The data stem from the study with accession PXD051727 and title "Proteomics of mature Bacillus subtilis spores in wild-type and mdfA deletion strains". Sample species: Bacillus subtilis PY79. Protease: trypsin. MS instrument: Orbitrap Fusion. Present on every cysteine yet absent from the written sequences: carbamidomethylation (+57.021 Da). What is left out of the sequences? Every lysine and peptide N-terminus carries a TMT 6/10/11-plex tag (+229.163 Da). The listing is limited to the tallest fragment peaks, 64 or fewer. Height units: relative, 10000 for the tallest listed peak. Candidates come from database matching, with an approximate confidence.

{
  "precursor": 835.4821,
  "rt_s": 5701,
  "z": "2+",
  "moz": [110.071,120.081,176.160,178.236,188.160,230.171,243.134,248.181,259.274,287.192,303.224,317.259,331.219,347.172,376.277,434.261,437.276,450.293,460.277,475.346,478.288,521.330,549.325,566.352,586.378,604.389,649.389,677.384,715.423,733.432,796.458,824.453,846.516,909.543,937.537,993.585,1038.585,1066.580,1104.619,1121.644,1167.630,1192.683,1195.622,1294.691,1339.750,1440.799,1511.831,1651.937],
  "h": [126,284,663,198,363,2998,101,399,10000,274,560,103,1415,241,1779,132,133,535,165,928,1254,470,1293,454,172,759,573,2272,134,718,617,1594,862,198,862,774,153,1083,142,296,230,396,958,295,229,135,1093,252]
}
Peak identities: y1 +K 376.277; y2 +V 475.346; y3 +E 604.389; y4 +E 733.432; y5 +L 846.516; y6 +F 993.585; y7 +Q 1121.644; y8 +A 1192.683; y9 +F 1339.750; b1 +T 331.219; b2 +F 478.288; b3 +A 549.325; b4 +Q 677.384; b5 +F 824.453; b6 +L 937.537; b7 +E 1066.580; b8 +E 1195.622; b9 +V 1294.691; y3-18 586.378; y4-18 715.423; y7-17 1104.619; b2-18 460.277; a1 303.224; a2 450.293; a3 521.330; a4 649.389; a5 796.458; a6 909.543; a7 1038.585; a8 1167.630; internal-LE 243.134; internal-FAQ 347.172; imm. F 120.081; intact tag 230.171
Leading candidate: TFAQFLEEVK
Estimated confidence: 99%
Competing matches: none
Formula: C73[13C]8H126N14[15N]2O21 | Monoisotopic mass: 1668.9493 Da | Precursor mass error: +0.2 ppm | Bond coverage: 9 of 9 | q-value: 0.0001 | Source protein: Surfactin synthase subunit 2 (srfAB, Q04747) | Residues: 1344-1353 | Neutral mass: 1668.950 Da